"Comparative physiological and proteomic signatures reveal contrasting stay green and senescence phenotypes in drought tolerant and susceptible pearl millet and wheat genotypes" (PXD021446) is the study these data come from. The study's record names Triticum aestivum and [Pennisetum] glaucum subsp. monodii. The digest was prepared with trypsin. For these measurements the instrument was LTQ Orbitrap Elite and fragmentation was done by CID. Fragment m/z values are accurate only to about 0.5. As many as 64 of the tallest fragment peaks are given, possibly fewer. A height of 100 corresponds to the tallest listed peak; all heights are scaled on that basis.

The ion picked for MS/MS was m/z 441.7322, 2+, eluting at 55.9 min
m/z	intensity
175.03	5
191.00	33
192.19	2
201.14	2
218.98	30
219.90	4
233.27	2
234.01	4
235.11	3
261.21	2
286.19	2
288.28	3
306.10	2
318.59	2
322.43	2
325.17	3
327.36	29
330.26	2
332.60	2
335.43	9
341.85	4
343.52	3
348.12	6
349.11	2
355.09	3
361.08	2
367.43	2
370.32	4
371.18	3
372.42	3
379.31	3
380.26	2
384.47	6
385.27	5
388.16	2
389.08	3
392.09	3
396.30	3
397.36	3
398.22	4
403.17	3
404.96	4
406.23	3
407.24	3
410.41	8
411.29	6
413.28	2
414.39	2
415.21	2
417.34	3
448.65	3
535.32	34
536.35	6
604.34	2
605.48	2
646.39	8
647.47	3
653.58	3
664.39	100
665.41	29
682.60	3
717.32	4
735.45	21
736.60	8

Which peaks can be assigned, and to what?
335.43 -> y3, 535.32 -> y5, 664.39 -> y6, 735.45 -> y7, 218.98 -> b2, 348.12 -> b3, 646.39 -> y6-H2O, 201.14 -> b2-H2O, 330.26 -> b3-H2O, 191.00 -> a2, 536.35 -> y5 isotope, 647.47 -> y6-H2O isotope, 665.41 -> y6 isotope, 736.60 -> y7 isotope

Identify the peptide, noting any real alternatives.
FAESLTSK [confident]

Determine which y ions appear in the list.
y3, y5, y6 and y7.

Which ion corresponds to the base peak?
The signal at m/z 664.39 corresponds to y6, namely the last 6 residues (ESLTSK), charge 1+.